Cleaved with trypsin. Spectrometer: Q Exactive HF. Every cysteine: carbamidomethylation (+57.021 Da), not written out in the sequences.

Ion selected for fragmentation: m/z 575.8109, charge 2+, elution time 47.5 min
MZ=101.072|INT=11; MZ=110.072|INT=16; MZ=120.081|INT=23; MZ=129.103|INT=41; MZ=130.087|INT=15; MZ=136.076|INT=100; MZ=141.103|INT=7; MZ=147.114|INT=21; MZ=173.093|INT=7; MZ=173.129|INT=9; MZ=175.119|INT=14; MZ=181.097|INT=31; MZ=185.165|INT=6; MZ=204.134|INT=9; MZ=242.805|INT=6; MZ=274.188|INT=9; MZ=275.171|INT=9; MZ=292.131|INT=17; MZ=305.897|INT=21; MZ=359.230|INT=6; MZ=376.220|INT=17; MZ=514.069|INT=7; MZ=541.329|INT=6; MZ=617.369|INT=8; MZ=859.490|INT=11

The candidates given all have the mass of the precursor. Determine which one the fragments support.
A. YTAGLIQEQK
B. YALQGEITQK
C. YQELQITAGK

C
b and y ions matched to peaks: 2 for A, 3 for B and 7 for C.

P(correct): 99%
Annotated peaks: [(147.114, "y1"), (204.134, "y2"), (275.171, "y3"), (376.220, "y4"), (617.369, "y6"), (859.490, "y8"), (292.131, "b2"), (129.103, "y1-H2O"), (130.087, "y1-NH3"), (173.093, "int. TA"), (101.072, "immonium Q"), (136.076, "immonium Y")]